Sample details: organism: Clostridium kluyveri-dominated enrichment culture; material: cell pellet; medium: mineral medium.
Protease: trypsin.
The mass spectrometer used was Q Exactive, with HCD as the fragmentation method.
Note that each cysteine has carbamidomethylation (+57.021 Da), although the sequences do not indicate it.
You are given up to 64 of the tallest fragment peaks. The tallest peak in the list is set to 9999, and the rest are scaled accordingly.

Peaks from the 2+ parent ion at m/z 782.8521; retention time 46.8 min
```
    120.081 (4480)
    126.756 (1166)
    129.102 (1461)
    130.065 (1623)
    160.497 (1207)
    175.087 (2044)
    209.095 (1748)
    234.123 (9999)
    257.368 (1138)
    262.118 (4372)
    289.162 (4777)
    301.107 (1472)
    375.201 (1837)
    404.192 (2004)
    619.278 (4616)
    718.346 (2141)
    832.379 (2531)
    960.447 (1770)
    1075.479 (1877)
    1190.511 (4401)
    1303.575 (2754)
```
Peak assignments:
| m/z | ion |
|---|---|
| 289.162 | y2 +NR |
| 404.192 | y3 +D |
| 619.278 | y5 +SQ |
| 718.346 | y6 +V |
| 832.379 | y7 +N |
| 960.447 | y8 +Q |
| 1075.479 | y9 +D |
| 1190.511 | y10 +D |
| 1303.575 | y11 +I |
| 262.118 | b2 +NF |
| 375.201 | b3 +I |
| 234.123 | a2 |
| 120.081 | imm(F) |
Assignment: NFIDDQNVSQDNR (very high)
PTMs: none | Theoretical neutral mass: 1563.6914 Da | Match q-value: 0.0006